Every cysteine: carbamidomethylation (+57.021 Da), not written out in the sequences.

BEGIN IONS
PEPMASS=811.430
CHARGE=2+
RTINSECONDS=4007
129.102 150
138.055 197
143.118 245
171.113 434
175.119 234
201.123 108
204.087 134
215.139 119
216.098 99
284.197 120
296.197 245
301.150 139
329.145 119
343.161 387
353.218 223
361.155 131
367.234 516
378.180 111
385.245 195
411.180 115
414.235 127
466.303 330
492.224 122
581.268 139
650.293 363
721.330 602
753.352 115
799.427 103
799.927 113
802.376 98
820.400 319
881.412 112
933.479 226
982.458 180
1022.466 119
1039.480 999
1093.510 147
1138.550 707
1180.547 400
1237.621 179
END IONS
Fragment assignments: 143.118 is a2, 171.113 is b2, 175.119 is y1, 201.123 is internal TV, 215.139 is internal LT, 284.197 is b3, 301.150 is internal QTA, 367.234 is b4-H2O, 385.245 is b4, 466.303 is b5-H2O, 581.268 is y4, 753.352 is y6, 881.412 is y7, 982.458 is y8, 1039.480 is y9, 1138.550 is y10, 1237.621 is y11
Best hit: AVLTVVGTQTAYQDR
Match probability: 0.99
Modifications: none | Formula: C70H116N20O24 | Bonds covered: 10 of 14 | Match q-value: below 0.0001 | Order taken from the database: A1-V2, T10-A11, Y12-D14
Likely interfering peptide: LGGDVSCLVAGTNCAK (2+), giving 343.161 is b4, 378.180 is y3, 492.224 is y4, 650.293 is y6, 721.330 is y7, 802.376 is b8, 820.400 is y8, 933.479 is y9, 1093.510 is y10, 1180.547 is y11

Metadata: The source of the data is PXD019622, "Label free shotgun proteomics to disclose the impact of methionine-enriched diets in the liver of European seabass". The sample under study is from Dicentrarchus labrax. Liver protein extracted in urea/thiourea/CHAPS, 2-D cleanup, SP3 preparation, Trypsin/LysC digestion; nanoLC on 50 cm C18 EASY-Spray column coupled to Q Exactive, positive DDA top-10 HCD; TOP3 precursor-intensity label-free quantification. Enzyme used for proteolysis: trypsin. Note that the instrument was Q Exactive.